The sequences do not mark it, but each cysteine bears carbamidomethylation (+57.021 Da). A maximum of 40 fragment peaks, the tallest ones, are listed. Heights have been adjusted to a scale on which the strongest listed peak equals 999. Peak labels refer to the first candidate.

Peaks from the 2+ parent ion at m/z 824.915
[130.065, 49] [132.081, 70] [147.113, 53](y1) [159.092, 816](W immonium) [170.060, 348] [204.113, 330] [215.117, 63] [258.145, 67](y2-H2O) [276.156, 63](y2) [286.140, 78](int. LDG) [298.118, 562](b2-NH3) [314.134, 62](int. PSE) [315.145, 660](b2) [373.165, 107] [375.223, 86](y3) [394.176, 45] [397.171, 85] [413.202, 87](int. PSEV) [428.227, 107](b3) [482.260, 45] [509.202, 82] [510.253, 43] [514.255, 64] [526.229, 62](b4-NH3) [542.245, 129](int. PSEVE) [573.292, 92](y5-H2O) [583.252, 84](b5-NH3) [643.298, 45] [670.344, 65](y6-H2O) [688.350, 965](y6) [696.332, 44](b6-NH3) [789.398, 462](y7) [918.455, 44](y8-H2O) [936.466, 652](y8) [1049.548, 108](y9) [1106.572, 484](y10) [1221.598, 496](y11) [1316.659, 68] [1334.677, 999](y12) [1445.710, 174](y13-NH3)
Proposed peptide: WQLDGLFTPSEVEK - 0.99
Modifications: none | Chemical formula: C76H113N17O24 | Monoisotopic mass: 1647.8144 Da | Explained intensity: 84% | Organism: Sordaria macrospora

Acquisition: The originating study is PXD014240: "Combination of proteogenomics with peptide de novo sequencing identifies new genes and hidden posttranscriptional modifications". The sample under study is from Sordaria macrospora. Sample conditions: strain: R19027 (wild type); genotype: wild type; genome: PRJNA391581; material: mycelium; time: 7 days; medium: BMM liquid medium; method: trypsin digestion, pH 8. Enzyme: trypsin.